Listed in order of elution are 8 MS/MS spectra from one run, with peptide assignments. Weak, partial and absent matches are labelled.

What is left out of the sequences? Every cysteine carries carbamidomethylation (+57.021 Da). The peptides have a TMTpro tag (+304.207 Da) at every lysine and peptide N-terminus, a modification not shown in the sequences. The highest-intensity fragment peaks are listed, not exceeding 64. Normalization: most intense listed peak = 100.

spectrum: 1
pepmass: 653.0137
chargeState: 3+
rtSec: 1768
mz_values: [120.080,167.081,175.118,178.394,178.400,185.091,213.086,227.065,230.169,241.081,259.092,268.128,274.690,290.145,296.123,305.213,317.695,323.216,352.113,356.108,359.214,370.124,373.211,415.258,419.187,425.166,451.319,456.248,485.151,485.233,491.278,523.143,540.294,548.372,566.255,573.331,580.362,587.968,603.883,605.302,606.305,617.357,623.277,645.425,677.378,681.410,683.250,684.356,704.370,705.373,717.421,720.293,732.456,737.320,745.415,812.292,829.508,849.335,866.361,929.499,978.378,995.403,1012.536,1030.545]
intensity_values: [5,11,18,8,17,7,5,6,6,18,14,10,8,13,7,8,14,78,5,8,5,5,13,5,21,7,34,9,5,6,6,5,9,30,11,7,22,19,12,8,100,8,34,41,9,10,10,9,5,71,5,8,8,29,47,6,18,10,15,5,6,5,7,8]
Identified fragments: {"451.319": "y1 +K", "548.372": "y2 +P", "274.690": "y2^2", "645.425": "y3 +P", "323.216": "y3^2", "732.456": "y4 +S", "829.508": "y5 +P", "415.258": "y5^2", "617.357": "b4-H3PO4", "745.415": "b5-H3PO4", "929.499": "b7-H3PO4", "1030.545": "b8-H3PO4", "305.213": "intact tag"}
First choice: GSVS(+79.97)QPSTPSPPK
Confidence: 90%
Runners-up: GS(+79.97)VSQPSTPSPPK (5%)
Precursor mass error: -1.1 ppm
Protein match: Protein transport protein Sec16A (SEC16A, O15027)

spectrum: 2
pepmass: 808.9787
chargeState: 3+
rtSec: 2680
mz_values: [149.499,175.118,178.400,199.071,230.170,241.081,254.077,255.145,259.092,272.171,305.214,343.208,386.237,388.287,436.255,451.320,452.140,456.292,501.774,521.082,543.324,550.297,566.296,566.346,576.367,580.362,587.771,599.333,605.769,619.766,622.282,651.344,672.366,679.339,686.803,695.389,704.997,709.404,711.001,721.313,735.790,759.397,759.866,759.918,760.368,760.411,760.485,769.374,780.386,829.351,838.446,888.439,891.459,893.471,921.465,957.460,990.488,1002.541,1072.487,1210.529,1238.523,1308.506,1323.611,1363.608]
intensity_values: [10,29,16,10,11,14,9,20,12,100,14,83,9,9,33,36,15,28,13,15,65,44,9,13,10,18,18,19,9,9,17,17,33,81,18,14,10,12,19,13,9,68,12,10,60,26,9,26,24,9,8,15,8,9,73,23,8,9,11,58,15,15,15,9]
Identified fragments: {"175.118": "y1 +R", "272.171": "y2 +P", "343.208": "y3 +A", "456.292": "y4 +L", "543.324": "y5 +S", "672.366": "y6 +E", "759.397": "y7 +S", "888.439": "y8 +E", "436.255": "b1 +M", "550.297": "b2 +N", "679.339": "b3 +E", "921.465": "b5 +EI", "255.145": "y2-NH3", "957.460": "y9-H3PO4", "1072.487": "y10-H3PO4", "990.488": "b6-H3PO4", "651.344": "a3", "893.471": "a5", "241.081": "internal-EE-H2O", "259.092": "internal-EE", "305.214": "intact tag"}
First choice: MNEEIS(+79.97)S(+79.97)DS(+79.97)ESESLAPR
Confidence: 98%
Precursor mass error: -1.0 ppm
Protein match: U3 small nucleolar RNA-interacting protein 2 (RRP9, O43818)

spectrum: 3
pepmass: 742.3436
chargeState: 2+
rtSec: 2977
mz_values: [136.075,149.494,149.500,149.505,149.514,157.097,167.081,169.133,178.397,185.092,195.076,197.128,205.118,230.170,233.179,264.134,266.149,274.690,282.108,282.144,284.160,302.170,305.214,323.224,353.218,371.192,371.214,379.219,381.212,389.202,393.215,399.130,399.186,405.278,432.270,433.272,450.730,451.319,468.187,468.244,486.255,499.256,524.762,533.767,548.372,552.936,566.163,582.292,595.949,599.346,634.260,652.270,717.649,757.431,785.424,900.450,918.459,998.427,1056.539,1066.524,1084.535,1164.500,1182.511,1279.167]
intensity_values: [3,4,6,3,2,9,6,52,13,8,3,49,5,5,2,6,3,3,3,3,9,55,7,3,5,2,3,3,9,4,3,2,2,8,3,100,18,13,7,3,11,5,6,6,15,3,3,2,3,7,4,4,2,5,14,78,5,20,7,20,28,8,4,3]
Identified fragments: {"205.118": "y2 +VS", "302.170": "y3 +P", "389.202": "y4 +S", "486.255": "y5 +P", "433.272": "b1 +Q", "998.427": "b5", "1182.511": "b7 +PS", "284.160": "y3-H2O", "371.192": "y4-H2O", "468.244": "y5-H2O", "599.346": "b3-H3PO4", "785.424": "b4-H3PO4", "900.450": "b5-H3PO4", "1084.535": "b7-H3PO4", "1164.500": "b7-H2O", "405.278": "a1", "157.097": "internal-PS-CO", "167.081": "internal-PS-H2O", "169.133": "internal-PV-CO", "185.092": "internal-PS", "197.128": "internal-PV", "264.134": "internal-PSP-H2O", "282.144": "internal-PSP", "381.212": "internal-PSPV", "566.163": "internal-PS(+79.97)WD", "305.214": "intact tag"}
First choice: QPS(+79.97)WDPSPVS
Confidence: 99%
Precursor mass error: +0.7 ppm
Protein match: Reticulon-4 (RTN4, Q9NQC3)

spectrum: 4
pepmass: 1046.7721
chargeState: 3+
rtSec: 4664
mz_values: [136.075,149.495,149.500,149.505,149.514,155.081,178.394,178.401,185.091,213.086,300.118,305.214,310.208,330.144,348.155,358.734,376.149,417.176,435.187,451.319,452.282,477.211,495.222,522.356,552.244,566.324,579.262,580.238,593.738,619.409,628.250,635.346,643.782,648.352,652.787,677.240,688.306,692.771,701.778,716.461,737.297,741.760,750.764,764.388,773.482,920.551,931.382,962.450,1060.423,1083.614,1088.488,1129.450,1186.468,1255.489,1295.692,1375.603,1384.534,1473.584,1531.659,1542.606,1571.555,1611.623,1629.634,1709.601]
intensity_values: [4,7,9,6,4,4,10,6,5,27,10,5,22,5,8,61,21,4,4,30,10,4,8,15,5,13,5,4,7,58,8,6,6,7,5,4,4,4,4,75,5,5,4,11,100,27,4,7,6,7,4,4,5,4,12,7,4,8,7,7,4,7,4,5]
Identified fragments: {"451.319": "y1 +K", "522.356": "y2 +A", "619.409": "y3 +P", "310.208": "y3^2", "716.461": "y4 +P", "358.734": "y4^2", "773.482": "y5 +G", "920.551": "y6 +F", "1083.614": "y7 +Y", "1295.692": "y9 +PD", "648.352": "y9^2", "452.282": "b1 +F", "566.324": "b2 +N", "635.346": "b3-H3PO4", "764.388": "b4-H3PO4", "931.382": "b5-H3PO4", "1060.423": "b6-H3PO4", "1571.555": "b11-H3PO4", "155.081": "internal-GP", "185.091": "internal-SP", "213.086": "internal-PD", "300.118": "internal-SPD", "376.149": "internal-PDY", "580.238": "internal-PDYFG", "136.075": "immonium Y", "305.214": "intact tag"}
First choice: FNS(+79.97)ES(+79.97)ESGS(+79.97)EASSPDYFGPPAK
Confidence: 45%
Runners-up: FNS(+79.97)ES(+79.97)ES(+79.97)GSEASSPDYFGPPAK (35%); FNS(+79.97)ESES(+79.97)GS(+79.97)EASSPDYFGPPAK (10%); FNS(+79.97)ES(+79.97)ESGSEASS(+79.97)PDYFGPPAK (5%)
Protein match: HIRA-interacting protein 3 (HIRIP3, Q9BW71)

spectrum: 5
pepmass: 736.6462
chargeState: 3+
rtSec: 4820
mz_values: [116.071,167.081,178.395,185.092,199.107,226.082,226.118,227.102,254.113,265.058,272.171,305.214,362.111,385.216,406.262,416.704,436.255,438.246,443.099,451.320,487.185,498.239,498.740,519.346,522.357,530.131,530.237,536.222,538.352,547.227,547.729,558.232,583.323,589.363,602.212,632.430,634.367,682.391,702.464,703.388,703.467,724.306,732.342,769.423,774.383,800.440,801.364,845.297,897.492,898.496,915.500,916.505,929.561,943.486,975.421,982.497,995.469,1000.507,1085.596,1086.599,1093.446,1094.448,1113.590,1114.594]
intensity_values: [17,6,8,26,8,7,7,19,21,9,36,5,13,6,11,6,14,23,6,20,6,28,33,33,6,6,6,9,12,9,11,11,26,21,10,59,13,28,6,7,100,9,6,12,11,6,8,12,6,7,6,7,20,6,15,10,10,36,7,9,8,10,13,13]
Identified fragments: {"116.071": "y1 +P", "443.099": "y3 +CS(+79.97)", "530.131": "y4 +S", "406.262": "b1 +T", "519.346": "b2 +L", "632.430": "b3 +L", "703.467": "b4 +A", "929.561": "b6 +PE", "185.092": "y2-H3PO4", "265.058": "y2-H2O", "487.185": "internal-PEME", "602.212": "internal-PEMED", "305.214": "intact tag"}
First choice: TLLAPEMEDNEMSCS(+79.97)P
Confidence: 95%
Precursor mass error: +0.4 ppm
Protein match: tRNA (cytidine(32)/guanosine(34)-2'-O)-methyltransferase (FTSJ1, Q9UET6)

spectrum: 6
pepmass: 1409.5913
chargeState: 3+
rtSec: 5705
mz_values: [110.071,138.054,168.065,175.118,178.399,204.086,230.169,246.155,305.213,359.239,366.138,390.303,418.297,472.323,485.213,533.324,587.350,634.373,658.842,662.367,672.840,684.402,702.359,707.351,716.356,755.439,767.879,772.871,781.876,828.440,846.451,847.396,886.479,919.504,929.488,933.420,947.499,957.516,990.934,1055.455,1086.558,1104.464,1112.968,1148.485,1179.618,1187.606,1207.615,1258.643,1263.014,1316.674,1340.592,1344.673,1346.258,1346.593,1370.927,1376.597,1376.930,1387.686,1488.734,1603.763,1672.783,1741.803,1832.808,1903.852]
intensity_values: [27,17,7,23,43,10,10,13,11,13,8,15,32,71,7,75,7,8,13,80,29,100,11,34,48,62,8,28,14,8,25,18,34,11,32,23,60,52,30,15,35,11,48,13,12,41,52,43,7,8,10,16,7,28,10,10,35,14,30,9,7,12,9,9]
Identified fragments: {"175.118": "y1 +R", "246.155": "y2 +A", "359.239": "y3 +L", "472.323": "y4 +I", "587.350": "y5 +D", "684.402": "y6 +P", "755.439": "y7 +A", "886.479": "y8 +M", "957.516": "y9 +A", "1086.558": "y10 +E", "1187.606": "y11 +T", "1258.643": "y12 +A", "1387.686": "y13 +E", "1488.734": "y14 +T", "1603.763": "y15 +D", "418.297": "b1 +I", "533.324": "b2 +D", "662.367": "b3 +E", "846.451": "b5 +PS", "947.499": "b6 +T", "1207.615": "b8 +PY", "1344.673": "b9 +H", "672.840": "b9^2", "716.356": "b10^2 +S", "781.876": "b11^2 +M", "847.396": "b12^2 +M", "933.420": "b14^2 +GD", "990.934": "b15^2 +D", "1055.455": "b16^2 +E", "1112.968": "b17^2 +D", "1148.485": "b18^2 +A", "1672.783": "y16-H3PO4", "1832.808": "y17-H3PO4", "1903.852": "y18-H3PO4", "828.440": "b5-H2O", "929.488": "b6-H2O", "707.351": "b10-H2O^2", "772.871": "b11-H2O^2", "1263.014": "b20-H3PO4^2", "390.303": "a1", "634.373": "a3", "919.504": "a6", "1179.618": "a8", "1316.674": "a9", "1376.597": "precursor-H3PO4^3", "485.213": "internal-PYHS", "110.071": "immonium H", "305.213": "intact tag", "1376.930": "precursor-H3PO4^3 M+1"}
First choice: IDEPSTPYHSMMGDDEDACS(+79.97)DTEATEAMAPDILAR as its M+1 isotope
Confidence: 99%
Protein match: Protein phosphatase inhibitor 2 (PPP1R2, P41236)

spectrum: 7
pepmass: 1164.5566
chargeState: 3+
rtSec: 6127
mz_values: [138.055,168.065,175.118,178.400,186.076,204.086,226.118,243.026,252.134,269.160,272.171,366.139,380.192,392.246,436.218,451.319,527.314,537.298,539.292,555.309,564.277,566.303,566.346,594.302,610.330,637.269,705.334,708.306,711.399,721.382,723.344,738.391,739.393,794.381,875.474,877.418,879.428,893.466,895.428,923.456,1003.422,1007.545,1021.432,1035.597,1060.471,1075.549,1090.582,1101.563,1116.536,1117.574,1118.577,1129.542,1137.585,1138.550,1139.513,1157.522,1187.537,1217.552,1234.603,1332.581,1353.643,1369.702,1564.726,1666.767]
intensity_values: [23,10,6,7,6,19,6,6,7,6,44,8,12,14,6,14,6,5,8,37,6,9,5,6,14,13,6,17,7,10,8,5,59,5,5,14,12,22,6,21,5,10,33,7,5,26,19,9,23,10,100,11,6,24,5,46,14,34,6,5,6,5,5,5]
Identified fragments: {"175.118": "y1 +R", "272.171": "y2 +P", "637.269": "y5 +PTS(+79.97)", "708.306": "y6 +A", "1021.432": "y9 +PTD", "1217.552": "y11 +PV", "1332.581": "y12 +D", "1187.537": "y22^2", "392.246": "b1 +S", "555.309": "b2 +Y", "739.393": "b4 +PS", "893.466": "b6 +PG", "1118.577": "b8 +PQ", "1369.702": "b11 +PPG", "539.292": "y5-H3PO4", "610.330": "y6-H3PO4", "923.456": "y9-H3PO4", "1003.422": "y9-H2O", "1234.603": "y12-H3PO4", "1138.550": "y22-H3PO4^2", "537.298": "b2-H2O", "721.382": "b4-H2O", "527.314": "a2", "711.399": "a4", "1090.582": "a8", "226.118": "internal-PQ", "252.134": "internal-PGP", "380.192": "internal-PGPQ", "436.218": "internal-PSPGP", "564.277": "internal-PSPGPQ"}
First choice: SYPSPGPQPPGPSWTATFDPVPTDAPTS(+79.97)PR
Confidence: 85%
Precursor mass error: +2.1 ppm
Protein match: Serine/threonine-protein phosphatase 6 regulatory subunit 1 (PPP6R1, Q9UPN7)

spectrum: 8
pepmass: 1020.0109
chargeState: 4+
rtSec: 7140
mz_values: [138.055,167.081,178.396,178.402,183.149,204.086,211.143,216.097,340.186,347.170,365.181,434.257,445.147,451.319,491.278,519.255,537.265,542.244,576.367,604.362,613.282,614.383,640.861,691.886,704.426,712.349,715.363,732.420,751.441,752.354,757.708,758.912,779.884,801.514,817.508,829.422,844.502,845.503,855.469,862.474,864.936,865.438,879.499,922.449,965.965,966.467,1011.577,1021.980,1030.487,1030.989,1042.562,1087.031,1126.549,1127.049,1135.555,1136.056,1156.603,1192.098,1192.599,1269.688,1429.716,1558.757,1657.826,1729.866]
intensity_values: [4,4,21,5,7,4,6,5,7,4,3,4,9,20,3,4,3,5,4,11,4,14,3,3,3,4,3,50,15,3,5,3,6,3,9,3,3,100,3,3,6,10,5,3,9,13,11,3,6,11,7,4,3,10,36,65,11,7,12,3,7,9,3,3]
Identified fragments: {"451.319": "y1 +K", "614.383": "y2 +Y", "751.441": "y3 +H", "879.499": "y4 +Q", "1042.562": "y5 +Y", "1156.603": "y6 +N", "1269.688": "y7 +L", "1429.716": "y8 +C", "715.363": "y8^2", "1558.757": "y9 +E", "779.884": "y9^2", "1657.826": "y10 +V", "829.422": "y10^2", "864.936": "y11^2 +A", "922.449": "y12^2 +D", "965.965": "y13^2 +S", "1030.487": "y14^2 +E", "1087.031": "y15^2 +L", "1135.555": "y16^2 +P", "1192.098": "y17^2 +L", "434.257": "b1 +E", "491.278": "b2 +G", "604.362": "b3 +L", "732.420": "b4 +Q", "845.503": "b5 +L", "862.474": "y4-NH3", "1021.980": "y14-NH3^2", "1126.549": "y16-H2O^2", "1127.049": "y16-NH3^2", "1011.577": "b7-H3PO4", "576.367": "a3", "704.426": "a4", "817.508": "a5", "183.149": "internal-LP-CO", "211.143": "internal-LP", "216.097": "internal-SQ", "340.186": "internal-PLE", "519.255": "internal-LNYQ", "542.244": "internal-PLESD", "613.282": "internal-PLESDA", "865.438": "y11^2 M+1", "966.467": "y13^2 M+1", "1030.989": "y14^2 M+1", "1136.056": "y16^2 M+1", "1192.599": "y17^2 M+1"}
First choice: EGLQLPS(+79.97)PTATSQLPLESDAVECLNYQHYK
Confidence: 90%
Precursor mass error: +1.1 ppm
Protein match: Heterogeneous nuclear ribonucleoprotein K (HNRNPK, P61978)

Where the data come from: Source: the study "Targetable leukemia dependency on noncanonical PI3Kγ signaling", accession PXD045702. Taxonomy: Homo sapiens. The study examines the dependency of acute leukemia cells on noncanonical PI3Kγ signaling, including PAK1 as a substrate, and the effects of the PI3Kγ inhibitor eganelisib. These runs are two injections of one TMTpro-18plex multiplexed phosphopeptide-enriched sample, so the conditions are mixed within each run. Recorded for this sample: extract: phosphopeptide enrichment (Fe-NTA). Digestion: trypsin. Mass spectrometer Orbitrap Fusion Lumos, fragmentation HCD.